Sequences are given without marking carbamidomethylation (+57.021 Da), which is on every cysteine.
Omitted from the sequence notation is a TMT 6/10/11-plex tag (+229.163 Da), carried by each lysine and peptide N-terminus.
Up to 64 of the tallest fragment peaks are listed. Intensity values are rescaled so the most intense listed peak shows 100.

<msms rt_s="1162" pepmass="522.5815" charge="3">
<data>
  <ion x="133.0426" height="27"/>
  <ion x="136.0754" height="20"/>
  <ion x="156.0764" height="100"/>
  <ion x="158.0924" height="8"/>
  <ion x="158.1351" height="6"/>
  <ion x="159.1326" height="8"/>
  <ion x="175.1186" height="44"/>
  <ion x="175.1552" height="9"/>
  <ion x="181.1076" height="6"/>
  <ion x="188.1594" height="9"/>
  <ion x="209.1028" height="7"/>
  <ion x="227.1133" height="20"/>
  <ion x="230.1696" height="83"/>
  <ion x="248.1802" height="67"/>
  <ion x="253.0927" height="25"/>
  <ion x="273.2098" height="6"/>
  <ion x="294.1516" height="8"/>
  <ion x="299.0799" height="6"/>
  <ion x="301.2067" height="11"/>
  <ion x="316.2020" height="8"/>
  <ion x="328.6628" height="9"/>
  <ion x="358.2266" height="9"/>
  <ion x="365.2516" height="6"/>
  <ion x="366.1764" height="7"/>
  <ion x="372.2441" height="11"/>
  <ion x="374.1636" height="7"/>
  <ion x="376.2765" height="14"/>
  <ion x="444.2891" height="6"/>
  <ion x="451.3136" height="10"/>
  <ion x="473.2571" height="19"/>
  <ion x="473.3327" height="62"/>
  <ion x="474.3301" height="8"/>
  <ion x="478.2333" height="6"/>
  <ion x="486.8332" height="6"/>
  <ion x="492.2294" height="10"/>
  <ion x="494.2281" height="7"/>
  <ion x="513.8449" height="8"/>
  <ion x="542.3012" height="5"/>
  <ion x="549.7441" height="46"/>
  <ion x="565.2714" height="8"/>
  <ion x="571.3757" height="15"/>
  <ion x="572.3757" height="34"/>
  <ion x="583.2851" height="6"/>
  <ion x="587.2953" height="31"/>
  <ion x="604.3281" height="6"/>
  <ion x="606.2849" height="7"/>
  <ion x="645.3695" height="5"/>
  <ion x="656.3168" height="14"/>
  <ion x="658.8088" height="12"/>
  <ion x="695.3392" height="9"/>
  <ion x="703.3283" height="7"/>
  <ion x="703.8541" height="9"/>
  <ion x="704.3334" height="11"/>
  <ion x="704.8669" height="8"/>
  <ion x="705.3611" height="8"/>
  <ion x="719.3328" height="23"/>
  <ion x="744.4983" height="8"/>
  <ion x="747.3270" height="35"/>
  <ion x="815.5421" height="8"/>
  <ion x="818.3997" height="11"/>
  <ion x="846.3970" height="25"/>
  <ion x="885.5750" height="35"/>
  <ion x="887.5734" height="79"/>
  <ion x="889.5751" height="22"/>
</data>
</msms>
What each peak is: 133.0426 (imm. C(cam)), 156.0764 (y1), 209.1028 (y2-H2O), 227.1133 (y2), 230.1696 (tag ion), 358.2266 (b1), 366.1764 (int. HDL), 473.2571 (b2), 492.2294 (b6²⁺), 549.7441 (b7²⁺), 565.2714 (y5-H2O), 583.2851 (y5), 587.2953 (b3), 606.2849 (b8²⁺), 719.3328 (a4), 747.3270 (b4), 818.3997 (a5), 846.3970 (b5)
Matches:
1. QDNCVHDLQAH - secure
Modified residues: only the fixed ones; Molecular formula: C61[13C]4H101N20[15N]O22S; Intensity explained: 40%; Bond coverage: 10 of 10; Taxon: Homo sapiens; Precursor neutral mass: 1564.723 Da; Cleavage: one end was not made by the enzyme

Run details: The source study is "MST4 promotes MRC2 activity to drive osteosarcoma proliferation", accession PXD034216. Material from Homo sapiens was analysed. The peptides come from proteins digested with trypsin. Spectra were acquired by HCD fragmentation; the instrument was Orbitrap Fusion.